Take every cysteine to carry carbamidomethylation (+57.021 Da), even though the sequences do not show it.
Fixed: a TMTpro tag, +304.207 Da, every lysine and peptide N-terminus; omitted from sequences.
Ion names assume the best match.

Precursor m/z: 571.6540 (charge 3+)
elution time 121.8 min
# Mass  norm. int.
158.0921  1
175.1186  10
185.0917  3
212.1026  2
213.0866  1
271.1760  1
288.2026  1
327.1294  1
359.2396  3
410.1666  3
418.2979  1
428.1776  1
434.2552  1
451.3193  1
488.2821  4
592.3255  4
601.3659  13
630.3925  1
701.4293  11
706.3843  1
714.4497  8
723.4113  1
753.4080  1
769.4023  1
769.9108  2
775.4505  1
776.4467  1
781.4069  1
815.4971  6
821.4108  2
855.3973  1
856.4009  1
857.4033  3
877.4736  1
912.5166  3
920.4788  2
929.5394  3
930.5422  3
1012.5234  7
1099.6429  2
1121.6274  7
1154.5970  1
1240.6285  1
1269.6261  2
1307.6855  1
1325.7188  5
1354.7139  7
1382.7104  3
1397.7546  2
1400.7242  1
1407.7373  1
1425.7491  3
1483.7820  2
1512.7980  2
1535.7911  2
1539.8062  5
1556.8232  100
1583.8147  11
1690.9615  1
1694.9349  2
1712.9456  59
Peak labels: 158.0921 y1-NH3, 175.1186 y1, 271.1760 y2-NH3, 288.2026 y2, 359.2396 y3, 592.3255 b3, 630.3925 y6, 701.4293 y7, 776.4467 b5, 821.4108 y8-NH3, 920.4788 y9-NH3, 1012.5234 b7, 1121.6274 y11, 1154.5970 b9, 1307.6855 y13, 1354.7139 b11, 1397.7546 a12, 1407.7373 b12-H2O, 1425.7491 b12, 1712.9456 parent
Best match: TGEAIVDAALSALR with a sodium ion in place of a proton (+21.982 Da); the site is not settled (90%)
Source protein: Protein disulfide-isomerase A6 (Pdia6, Q922R8)
Location: 119-132
Species: Mus musculus
Precursor neutral mass: 1711.940 Da

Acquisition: Sample origin: Mus musculus. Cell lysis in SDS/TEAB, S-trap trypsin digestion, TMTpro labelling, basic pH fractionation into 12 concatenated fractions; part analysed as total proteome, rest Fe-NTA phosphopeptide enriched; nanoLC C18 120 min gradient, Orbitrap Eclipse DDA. Conditions of this sample: material: chondrocytes; extract: total protein (unenriched); fraction: 10. The protein sample was treated with trypsin for digestion.